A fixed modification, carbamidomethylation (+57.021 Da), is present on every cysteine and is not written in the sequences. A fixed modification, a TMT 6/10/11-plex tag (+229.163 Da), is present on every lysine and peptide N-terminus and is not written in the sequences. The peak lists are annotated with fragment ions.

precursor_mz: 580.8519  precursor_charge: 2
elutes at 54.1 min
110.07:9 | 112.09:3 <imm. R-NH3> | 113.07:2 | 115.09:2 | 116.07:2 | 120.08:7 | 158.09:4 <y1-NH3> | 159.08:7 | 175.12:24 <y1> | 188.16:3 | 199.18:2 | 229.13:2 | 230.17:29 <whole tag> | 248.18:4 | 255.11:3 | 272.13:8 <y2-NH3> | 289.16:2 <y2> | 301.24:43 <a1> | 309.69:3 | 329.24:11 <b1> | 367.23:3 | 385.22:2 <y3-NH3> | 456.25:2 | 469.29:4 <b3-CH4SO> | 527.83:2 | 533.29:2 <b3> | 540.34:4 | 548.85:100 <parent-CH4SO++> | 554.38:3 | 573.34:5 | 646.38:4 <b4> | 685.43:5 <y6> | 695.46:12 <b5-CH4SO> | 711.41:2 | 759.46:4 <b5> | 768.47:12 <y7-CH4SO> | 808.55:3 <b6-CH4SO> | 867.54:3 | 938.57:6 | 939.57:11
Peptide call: VM[Oxidation]GILINR (near certain, 99%)
Modifications: oxidation on M2
Molecular formula: C48[13C]4H94N13[15N]O13S
Mass error: -5.0 ppm
Share of listed intensity explained: 76%
Cleavages seen: 7 of 7
From protein: Serine/threonine-protein phosphatase 6 regulatory subunit 1 (Ppp6r1, Q7TSI3)
Residues: 127-134
Organism: Mus musculus
Neutral mass: 1159.689 Da
Order not fixed by the main ion series: none

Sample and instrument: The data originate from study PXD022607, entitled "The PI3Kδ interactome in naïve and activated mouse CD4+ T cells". Biological source: Mus musculus. The sample: material: CD4+ T cell blasts; extract: streptavidin affinity purification; mixed: p110δ-AviTag vs control pull-down, unstimulated vs TCR-stimulated. Peptides were produced with trypsin as the protease. The instrument in this experiment was Q Exactive Plus; ions were fragmented by HCD.